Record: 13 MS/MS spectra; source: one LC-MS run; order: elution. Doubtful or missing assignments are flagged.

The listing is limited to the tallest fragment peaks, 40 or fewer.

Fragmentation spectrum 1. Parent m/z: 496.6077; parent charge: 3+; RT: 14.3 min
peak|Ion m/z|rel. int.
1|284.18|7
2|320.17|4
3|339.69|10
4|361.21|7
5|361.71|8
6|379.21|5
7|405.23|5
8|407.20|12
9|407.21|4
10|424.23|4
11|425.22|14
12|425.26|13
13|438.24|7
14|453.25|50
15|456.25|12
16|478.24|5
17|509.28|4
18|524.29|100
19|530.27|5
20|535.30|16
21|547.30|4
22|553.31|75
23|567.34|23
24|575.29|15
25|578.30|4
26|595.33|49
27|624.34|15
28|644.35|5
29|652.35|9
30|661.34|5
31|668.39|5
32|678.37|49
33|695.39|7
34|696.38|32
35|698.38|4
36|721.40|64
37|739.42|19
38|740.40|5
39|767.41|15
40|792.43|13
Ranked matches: {"RGAPAAATAPAPTAHK": "99%"}
Identified fragments: 284.18 (y2 +HK), 456.25 (y4 +TA), 553.31 (y5 +P), 624.34 (y6 +A), 721.40 (y7 +P), 361.21 (y7²⁺), 792.43 (y8 +A), 453.25 (b5), 524.29 (b6 +A), 595.33 (b7 +A), 696.38 (b8 +T), 767.41 (b9 +A), 535.30 (y5-H2O), 438.24 (y9-H2O²⁺), 509.28 (y11-H2O²⁺), 578.30 (b7-NH3), 678.37 (b8-H2O), 339.69 (b8-H2O²⁺), 424.23 (b10-NH3²⁺), 425.26 (a5), 567.34 (a7), 739.42 (a9), 407.20 (internal PTAH), 575.29 (internal PAPTAH)

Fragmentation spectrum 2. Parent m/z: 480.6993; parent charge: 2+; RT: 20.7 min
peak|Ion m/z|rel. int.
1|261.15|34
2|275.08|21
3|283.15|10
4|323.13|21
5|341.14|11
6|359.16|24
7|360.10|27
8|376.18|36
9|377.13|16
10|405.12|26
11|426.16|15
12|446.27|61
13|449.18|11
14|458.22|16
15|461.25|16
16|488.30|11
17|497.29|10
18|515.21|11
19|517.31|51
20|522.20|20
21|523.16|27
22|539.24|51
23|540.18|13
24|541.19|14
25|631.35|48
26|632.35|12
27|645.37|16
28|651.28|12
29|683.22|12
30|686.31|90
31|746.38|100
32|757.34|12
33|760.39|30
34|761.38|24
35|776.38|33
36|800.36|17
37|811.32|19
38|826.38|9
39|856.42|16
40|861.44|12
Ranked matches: {"C[Carbamidomethyl]NFYDNK": "99%"}
Identified fragments: 261.15 (y2 +NK), 376.18 (y3 +D), 539.24 (y4 +Y), 686.31 (y5 +F), 800.36 (y6 +N), 275.08 (b2 +C[Carbamidomethyl]N), 359.16 (y3-NH3), 405.12 (b3-NH3), 683.22 (b5-NH3), 426.16 (internal FYD)

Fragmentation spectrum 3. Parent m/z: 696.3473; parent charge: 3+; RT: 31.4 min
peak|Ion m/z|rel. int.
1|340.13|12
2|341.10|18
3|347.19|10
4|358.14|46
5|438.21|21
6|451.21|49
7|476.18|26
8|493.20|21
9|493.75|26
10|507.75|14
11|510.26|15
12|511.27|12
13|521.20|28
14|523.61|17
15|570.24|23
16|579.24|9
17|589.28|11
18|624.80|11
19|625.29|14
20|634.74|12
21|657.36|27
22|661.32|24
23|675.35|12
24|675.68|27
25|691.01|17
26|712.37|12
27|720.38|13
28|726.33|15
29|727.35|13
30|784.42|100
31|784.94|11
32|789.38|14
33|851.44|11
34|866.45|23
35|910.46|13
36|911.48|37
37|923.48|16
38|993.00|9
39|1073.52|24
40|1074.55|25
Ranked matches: {"RHEM[Oxidation]PPHIYAITDTAYR": "98%"}
Identified fragments: 510.26 (y4), 625.29 (y5 +D), 726.33 (y6 +T), 910.46 (y8 +AI), 1073.52 (y9 +Y), 570.24 (b4), 451.21 (b7²⁺ +PPH), 507.75 (b8²⁺ +I), 589.28 (b9²⁺ +Y), 624.80 (b10²⁺ +A), 789.38 (b13²⁺ +ITD)

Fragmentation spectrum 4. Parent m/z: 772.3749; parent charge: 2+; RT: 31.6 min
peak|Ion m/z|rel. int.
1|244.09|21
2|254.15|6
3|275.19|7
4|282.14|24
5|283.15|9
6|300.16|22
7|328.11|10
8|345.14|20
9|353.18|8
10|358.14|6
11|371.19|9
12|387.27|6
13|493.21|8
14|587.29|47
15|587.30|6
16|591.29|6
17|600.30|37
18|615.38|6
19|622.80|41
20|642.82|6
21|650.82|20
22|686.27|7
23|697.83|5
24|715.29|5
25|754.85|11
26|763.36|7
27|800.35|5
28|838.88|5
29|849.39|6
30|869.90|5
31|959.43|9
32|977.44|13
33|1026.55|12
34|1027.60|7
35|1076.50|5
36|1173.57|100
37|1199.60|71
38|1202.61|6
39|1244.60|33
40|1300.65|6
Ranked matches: {"EAVAPVQEESDLEK": "90%"}
Identified fragments: 849.39 (y7), 977.44 (y8 +Q), 1076.50 (y9 +V), 1173.57 (y10 +P), 587.29 (y10²⁺), 1244.60 (y11 +A), 622.80 (y11²⁺), 300.16 (b3 +EAV), 371.19 (b4 +A), 959.43 (y8-H2O), 282.14 (b3-H2O), 353.18 (b4-H2O)

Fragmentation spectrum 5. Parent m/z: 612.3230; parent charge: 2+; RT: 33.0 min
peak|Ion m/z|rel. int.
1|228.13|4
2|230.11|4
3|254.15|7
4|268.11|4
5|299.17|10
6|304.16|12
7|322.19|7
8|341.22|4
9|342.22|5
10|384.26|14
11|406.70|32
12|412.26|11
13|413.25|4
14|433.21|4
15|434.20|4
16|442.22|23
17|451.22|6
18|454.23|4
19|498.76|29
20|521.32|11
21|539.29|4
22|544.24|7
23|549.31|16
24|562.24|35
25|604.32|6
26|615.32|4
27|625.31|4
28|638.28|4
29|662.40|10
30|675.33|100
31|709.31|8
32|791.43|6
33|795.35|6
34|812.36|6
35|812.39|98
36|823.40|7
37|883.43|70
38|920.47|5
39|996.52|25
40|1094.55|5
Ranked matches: {"AGVLAHLEEER": "99%"}
Identified fragments: 304.16 (y2 +ER), 433.21 (y3 +E), 562.24 (y4 +E), 675.33 (y5 +L), 812.39 (y6 +H), 406.70 (y6²⁺), 883.43 (y7 +A), 442.22 (y7²⁺), 996.52 (y8 +L), 498.76 (y8²⁺), 341.22 (b4), 412.26 (b5 +A), 549.31 (b6 +H), 662.40 (b7 +L), 791.43 (b8 +E), 920.47 (b9 +E), 544.24 (y4-H2O), 795.35 (y6-NH3), 539.29 (y9-H2O²⁺), 384.26 (a5), 521.32 (a6), 322.19 (internal LAH)

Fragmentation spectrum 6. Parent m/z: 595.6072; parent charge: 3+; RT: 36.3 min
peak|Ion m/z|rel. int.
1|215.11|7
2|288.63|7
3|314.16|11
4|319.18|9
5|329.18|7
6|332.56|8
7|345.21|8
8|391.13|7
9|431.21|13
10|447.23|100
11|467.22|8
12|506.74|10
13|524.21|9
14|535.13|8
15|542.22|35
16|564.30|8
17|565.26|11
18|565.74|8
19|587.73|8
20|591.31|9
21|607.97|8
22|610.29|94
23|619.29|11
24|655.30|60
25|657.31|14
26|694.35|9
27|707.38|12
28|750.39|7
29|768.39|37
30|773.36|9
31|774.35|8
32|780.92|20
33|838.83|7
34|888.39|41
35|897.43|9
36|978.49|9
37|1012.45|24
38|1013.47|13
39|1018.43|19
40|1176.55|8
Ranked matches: {"STHSELLEDYYQSGR": "99%"}
Identified fragments: 319.18 (y3 +SGR), 447.23 (y4 +Q), 610.29 (y5 +Y), 773.36 (y6 +Y), 888.39 (y7 +D), 542.22 (b5), 655.30 (b6 +L), 768.39 (b7 +L), 897.43 (b8 +E), 1012.45 (b9 +D), 506.74 (b9²⁺), 215.11 (y2-NH3), 524.21 (b5-H2O), 750.39 (b7-H2O)

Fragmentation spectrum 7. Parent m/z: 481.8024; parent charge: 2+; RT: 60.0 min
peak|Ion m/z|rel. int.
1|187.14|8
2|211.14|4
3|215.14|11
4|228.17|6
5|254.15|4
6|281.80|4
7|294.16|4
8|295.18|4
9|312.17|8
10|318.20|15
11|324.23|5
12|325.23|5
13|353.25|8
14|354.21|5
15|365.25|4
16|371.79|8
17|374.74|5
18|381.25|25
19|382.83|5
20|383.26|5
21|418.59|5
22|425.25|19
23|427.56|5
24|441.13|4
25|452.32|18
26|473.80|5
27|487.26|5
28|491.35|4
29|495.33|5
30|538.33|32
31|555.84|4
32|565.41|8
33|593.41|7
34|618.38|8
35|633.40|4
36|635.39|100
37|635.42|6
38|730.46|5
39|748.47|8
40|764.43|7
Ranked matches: no reliable match

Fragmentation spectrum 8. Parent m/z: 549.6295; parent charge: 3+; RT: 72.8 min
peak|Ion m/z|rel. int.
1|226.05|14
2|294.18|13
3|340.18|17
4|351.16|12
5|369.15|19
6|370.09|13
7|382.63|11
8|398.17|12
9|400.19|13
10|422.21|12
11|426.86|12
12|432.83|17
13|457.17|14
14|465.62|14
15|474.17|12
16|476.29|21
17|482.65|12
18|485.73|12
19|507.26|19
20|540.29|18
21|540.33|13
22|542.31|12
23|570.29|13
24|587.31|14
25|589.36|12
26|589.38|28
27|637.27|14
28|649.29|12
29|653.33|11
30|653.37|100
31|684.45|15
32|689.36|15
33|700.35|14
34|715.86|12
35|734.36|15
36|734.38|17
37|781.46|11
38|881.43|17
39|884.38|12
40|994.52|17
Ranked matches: {"KIDFTEFLLM[Oxidation]VFK": "90%"}
Identified fragments: 294.18 (y2 +FK), 540.29 (y4 +M[Oxidation]V), 653.37 (y5 +L), 734.38 (b6), 881.43 (b7 +F), 994.52 (b8 +L), 476.29 (y4-CH4SO), 587.31 (b5-H2O), 507.26 (internal LM[Oxidation]VF)

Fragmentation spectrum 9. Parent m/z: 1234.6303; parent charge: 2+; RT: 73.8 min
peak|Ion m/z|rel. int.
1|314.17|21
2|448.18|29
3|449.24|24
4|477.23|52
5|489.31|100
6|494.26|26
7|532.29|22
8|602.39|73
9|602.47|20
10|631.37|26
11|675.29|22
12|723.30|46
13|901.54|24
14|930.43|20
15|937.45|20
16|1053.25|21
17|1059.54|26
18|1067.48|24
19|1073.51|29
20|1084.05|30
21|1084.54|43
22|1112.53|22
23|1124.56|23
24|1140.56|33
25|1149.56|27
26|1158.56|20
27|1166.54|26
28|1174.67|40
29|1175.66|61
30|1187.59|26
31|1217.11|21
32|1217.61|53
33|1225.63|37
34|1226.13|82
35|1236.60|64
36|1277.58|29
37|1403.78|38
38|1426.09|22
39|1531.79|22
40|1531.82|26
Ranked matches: {"IEAYMDTLQTQWSWILQITK": "99%"}
Identified fragments: 489.31 (y4), 602.39 (y5 +L), 901.54 (y7 +WI), 1174.67 (y9 +WS), 1403.78 (y11 +TQ), 1531.82 (y12 +Q), 314.17 (b3 +IEA), 477.23 (b4 +Y), 723.30 (b6 +MD), 937.45 (b8 +TL), 1166.54 (b10 +QT), 1277.58 (b11-NH3), 449.24 (a4), 1225.63 (precursor-H2O²⁺), 1226.13 (precursor-NH3²⁺)

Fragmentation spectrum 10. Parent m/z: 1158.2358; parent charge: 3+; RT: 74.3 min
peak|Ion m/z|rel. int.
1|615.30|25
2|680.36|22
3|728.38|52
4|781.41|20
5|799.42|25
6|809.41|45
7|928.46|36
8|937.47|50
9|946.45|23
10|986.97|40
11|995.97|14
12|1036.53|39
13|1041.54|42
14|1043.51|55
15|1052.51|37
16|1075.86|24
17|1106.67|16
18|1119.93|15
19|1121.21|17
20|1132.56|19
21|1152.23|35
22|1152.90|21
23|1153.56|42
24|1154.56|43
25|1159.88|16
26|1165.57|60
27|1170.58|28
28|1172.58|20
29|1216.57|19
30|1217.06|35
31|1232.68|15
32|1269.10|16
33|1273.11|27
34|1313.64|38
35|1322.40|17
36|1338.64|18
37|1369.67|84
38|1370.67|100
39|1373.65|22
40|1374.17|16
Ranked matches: unknown

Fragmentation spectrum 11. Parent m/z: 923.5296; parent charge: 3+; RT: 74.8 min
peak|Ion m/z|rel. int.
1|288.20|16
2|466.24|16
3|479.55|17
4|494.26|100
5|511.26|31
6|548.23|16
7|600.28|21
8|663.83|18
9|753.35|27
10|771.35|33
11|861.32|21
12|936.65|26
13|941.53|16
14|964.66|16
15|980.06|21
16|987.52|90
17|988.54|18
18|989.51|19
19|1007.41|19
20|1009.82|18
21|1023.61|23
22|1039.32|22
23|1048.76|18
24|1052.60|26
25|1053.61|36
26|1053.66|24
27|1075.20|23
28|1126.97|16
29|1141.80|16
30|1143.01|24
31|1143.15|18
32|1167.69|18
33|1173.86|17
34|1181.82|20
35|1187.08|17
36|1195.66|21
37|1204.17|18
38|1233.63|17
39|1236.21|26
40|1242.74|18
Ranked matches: {"NAIHANLFASFVLKASSVLVIDGLLR": "60%"}
Identified fragments: 288.20 (y2 +LR), 1242.74 (y12), 511.26 (b10-H2O²⁺)

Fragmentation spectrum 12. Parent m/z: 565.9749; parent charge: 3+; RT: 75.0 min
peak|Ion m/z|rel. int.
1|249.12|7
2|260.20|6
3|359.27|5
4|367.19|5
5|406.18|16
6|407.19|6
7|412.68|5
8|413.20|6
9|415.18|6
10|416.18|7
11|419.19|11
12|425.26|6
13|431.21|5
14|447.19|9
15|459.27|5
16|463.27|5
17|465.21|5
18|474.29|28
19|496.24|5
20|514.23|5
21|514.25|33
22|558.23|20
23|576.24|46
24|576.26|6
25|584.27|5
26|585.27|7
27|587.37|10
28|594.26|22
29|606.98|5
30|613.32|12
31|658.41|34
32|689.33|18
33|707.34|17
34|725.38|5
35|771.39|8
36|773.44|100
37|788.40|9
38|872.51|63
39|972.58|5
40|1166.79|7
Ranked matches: {"EFFSTIVVDAIDVLK": "99%"}
Identified fragments: 260.20 (y2 +LK), 359.27 (y3 +V), 474.29 (y4 +D), 587.37 (y5 +I), 658.41 (y6 +A), 773.44 (y7 +D), 872.51 (y8 +V), 406.18 (b3-H2O), 594.26 (b5-H2O), 707.34 (b6-H2O), 249.12 (a2)

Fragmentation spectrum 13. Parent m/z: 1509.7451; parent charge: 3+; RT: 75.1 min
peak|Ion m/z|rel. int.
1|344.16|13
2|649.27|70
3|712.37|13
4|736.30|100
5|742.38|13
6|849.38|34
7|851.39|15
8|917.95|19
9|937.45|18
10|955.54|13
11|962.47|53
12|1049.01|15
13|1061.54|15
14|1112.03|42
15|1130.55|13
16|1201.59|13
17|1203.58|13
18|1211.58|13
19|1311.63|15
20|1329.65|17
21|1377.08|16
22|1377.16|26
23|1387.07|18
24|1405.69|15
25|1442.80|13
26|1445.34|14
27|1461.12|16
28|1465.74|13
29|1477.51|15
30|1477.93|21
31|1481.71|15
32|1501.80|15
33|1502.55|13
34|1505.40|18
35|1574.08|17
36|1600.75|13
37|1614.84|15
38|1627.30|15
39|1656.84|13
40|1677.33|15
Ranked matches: {"LDNLQQEIDFLTALYQAELSQMQTQISETNVILSMDNNR": "90%"}
Identified fragments: 649.27 (y5), 736.30 (y6 +S), 849.38 (y7 +L), 962.47 (y8 +I), 1061.54 (y9 +V), 1405.69 (y12 +ETN), 917.95 (y16²⁺), 1211.58 (y21²⁺), 1311.63 (y23²⁺ +AE), 712.37 (b6), 1329.65 (b11), 1614.84 (b14 +TAL), 937.45 (b8-NH3)

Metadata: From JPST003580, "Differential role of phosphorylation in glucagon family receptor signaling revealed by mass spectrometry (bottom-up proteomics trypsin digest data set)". The sample is from Homo sapiens. Sample conditions: strain: FreeStyle 293-F; material: cells; treatment: vehicle (DMSO); time: 10 min. Peptides were produced with trypsin as the protease.